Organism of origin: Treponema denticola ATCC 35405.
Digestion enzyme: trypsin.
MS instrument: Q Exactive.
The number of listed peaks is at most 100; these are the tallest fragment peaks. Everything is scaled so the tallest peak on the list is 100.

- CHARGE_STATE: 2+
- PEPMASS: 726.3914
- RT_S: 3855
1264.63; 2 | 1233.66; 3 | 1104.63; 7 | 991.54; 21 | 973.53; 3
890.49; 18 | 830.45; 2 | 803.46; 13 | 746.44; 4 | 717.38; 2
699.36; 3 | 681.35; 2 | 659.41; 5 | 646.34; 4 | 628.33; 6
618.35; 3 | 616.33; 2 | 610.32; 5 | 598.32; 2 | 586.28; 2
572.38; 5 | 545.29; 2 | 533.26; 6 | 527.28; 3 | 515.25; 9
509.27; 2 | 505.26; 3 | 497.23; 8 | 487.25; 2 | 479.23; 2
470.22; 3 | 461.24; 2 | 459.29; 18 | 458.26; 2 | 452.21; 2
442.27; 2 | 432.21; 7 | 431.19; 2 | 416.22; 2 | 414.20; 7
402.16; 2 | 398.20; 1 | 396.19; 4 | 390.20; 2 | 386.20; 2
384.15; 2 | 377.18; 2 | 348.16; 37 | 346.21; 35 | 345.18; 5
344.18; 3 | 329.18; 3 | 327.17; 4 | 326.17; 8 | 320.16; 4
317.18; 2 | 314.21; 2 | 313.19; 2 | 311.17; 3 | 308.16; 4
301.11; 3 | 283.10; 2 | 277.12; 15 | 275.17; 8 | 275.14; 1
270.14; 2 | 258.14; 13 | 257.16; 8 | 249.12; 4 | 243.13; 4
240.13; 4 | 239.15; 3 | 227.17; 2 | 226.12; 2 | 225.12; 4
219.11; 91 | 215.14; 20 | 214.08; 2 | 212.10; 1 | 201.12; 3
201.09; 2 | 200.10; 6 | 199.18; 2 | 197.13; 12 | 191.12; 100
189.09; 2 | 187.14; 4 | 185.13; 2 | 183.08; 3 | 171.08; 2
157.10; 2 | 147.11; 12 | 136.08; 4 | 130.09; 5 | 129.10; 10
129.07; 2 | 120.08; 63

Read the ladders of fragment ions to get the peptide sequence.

With m/z 726.3914 and charge 2+, the precursor has a neutral mass of 1450.768 Da.

The y ions, taken from the C-terminus, build up from water plus a proton (19.018):
y1 147.11: +128.09 = K
y2 275.17: +128.06 = Q
y3 346.21: +71.04 = A
y4 459.29: +113.08 = L/I
y5 572.38: +113.09 = L/I
y6 659.41: +87.03 = S
y7 746.44: +87.03 = S
y8 803.46: +57.02 = G
y9 890.49: +87.03 = S
y10 991.54: +101.05 = T
y11 1104.63: +113.09 = L/I
End of the y ladder to MH+: 347.15 = a stretch that the mass alone does not identify

The b ladder begins at 1.007 (a proton) and is read from the N-terminus:
b2 219.11: +218.10 = a gap, perhaps A + F
b3 348.16: +129.05 = E
b4 461.24: +113.08 = L/I

What the steps support is [gap 218.10]ELTSGSSLLAQK; they leave the rest open. L stands for leucine or isoleucine, which have the same mass.

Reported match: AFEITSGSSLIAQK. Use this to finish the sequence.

- AF: calculated 218.106, observed 218.10
The whole peptide comes to 1450.767 Da, against 1450.768 measured.

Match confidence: 0.99
What each peak is: Imm-F (120.08), y1-H2O (129.10), y1-NH3 (130.09), y1 (147.11), int. TS-H2O (171.08), int. IA (185.13), int. IT-CO (187.14), int. TS (189.09), a2 (191.12), int. IT-H2O (197.13), int. LI-CO (199.18), int. AQ (200.10), int. SL (201.12), int. IT (215.14), b2 (219.11), int. EI-H2O (225.12), int. LI (227.17), int. EI (243.13), int. FE-CO (249.12), y2-H2O (257.16), y2-NH3 (258.14), y2 (275.17), int. FE (277.12), int. IAQ (313.19), int. SLI (314.21), a3 (320.16), int. EIT-H2O (326.17), y3-NH3 (329.18), int. EIT (344.18), int. GSSL (345.18), y3 (346.21), b3 (348.16), int. FEI (390.20), y4-NH3 (442.27), y4 (459.29), b4 (461.24), y5 (572.38), y6 (659.41), y7 (746.44), y8 (803.46), y9 (890.49), y10-H2O (973.53), y10 (991.54), y11 (1104.63)